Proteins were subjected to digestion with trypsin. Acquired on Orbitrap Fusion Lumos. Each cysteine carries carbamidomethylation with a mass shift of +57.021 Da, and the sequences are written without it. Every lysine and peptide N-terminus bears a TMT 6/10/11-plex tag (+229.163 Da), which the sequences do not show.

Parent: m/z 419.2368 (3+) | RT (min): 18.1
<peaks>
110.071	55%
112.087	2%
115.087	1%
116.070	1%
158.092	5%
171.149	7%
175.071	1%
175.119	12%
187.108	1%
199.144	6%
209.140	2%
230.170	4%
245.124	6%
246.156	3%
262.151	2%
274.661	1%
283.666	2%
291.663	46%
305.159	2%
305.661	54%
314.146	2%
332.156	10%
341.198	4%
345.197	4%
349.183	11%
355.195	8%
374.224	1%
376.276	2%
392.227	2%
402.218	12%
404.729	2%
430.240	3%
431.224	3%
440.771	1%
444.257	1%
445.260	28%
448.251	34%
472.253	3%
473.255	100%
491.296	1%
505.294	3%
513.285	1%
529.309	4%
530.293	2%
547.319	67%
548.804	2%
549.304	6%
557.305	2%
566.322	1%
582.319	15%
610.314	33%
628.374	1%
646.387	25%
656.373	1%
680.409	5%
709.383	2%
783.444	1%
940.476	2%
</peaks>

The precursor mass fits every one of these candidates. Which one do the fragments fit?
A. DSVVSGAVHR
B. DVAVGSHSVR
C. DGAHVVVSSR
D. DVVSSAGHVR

C. How many b and y ions does each candidate match? 2 for A, 4 for B, 16 for C and 3 for D.

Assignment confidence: 0.99
Identified fragments: [(175.119, "y1"), (262.151, "y2"), (349.183, "y3"), (448.251, "y4"), (547.319, "y5"), (646.387, "y6"), (783.444, "y7"), (392.227, "y7^2"), (345.197, "b1"), (402.218, "b2"), (473.255, "b3"), (610.314, "b4"), (305.661, "b4^2"), (709.383, "b5"), (355.195, "b5^2"), (404.729, "b6^2"), (158.092, "y1-NH3"), (245.124, "y2-NH3"), (332.156, "y3-NH3"), (430.240, "y4-H2O"), (431.224, "y4-NH3"), (529.309, "y5-H2O"), (530.293, "y5-NH3"), (628.374, "y6-H2O"), (374.224, "a2"), (445.260, "a3"), (582.319, "a4"), (171.149, "internal VV-CO"), (175.071, "internal SS"), (187.108, "internal VS"), (199.144, "internal VV"), (110.071, "immonium H"), (112.087, "immonium R-NH3"), (230.170, "intact tag")]